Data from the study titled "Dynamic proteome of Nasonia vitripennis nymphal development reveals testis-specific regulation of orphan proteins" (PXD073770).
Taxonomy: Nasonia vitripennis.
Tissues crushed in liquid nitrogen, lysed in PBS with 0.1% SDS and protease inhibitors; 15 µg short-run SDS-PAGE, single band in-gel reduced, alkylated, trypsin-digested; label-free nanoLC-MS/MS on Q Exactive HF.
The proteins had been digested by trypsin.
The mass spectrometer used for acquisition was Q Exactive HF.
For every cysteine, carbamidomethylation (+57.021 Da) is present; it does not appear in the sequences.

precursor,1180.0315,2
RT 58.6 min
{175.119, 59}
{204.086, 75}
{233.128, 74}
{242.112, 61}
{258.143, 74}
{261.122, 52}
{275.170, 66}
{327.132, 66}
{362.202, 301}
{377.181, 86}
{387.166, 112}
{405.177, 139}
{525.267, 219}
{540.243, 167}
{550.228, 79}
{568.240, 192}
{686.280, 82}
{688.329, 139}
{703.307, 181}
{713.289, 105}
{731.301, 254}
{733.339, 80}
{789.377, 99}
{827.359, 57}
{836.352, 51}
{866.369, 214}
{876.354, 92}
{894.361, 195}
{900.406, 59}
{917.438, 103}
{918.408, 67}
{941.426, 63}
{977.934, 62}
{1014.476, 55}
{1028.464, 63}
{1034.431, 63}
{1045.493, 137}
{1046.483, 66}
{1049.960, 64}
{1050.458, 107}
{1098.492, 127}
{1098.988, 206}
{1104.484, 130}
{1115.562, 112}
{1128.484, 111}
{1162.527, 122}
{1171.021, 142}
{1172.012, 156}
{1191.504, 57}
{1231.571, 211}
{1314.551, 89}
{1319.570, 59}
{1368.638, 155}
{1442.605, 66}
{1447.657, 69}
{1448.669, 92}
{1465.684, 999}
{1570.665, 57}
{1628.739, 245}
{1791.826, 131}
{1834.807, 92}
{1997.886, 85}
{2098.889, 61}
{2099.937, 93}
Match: YPGSYYYPHWQQTYYSQK
Reliability: 99%
Mods: none
Molecular formula: C114H143N25O31
Calculated mass: 2358.0382 Da
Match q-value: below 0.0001
Protein: Uncharacterized protein (A0A7M7G0T6)
Protein positions: 715-732
Organism: Nasonia vitripennis
Neutral mass: 2358.048 Da
Ion assignments:
233.128  a_2
242.112  int. PGS
258.143  y_2-NH3
261.122  b_2
275.170  y_2
327.132  int. YY
362.202  y_3
377.181  a_4
387.166  b_4-H2O
405.177  b_4
525.267  y_4
540.243  a_5
550.228  b_5-H2O
568.240  b_5
688.329  y_5
703.307  a_6
713.289  b_6-H2O
731.301  b_6
733.339  y_11^2
789.377  y_6
827.359  b_13-H2O^2
836.352  b_13^2
866.369  a_7
876.354  b_7-H2O
894.361  b_7
900.406  y_7-NH3
917.438  y_7
977.934  y_14^2
1028.464  y_8-NH3
1034.431  b_16-NH3^2
1045.493  y_8
1049.960  y_16^2
1050.458  y_16^2 13C
1098.492  y_17^2
1098.988  y_17^2 13C
1128.484  b_9
1171.021  prec-H2O^2
1231.571  y_9
1314.551  b_10
1368.638  y_10
1442.605  b_11
1447.657  y_11-H2O
1448.669  y_11-NH3
1465.684  y_11
1570.665  b_12
1628.739  y_12
1791.826  y_13
1834.807  b_14
2098.889  y_16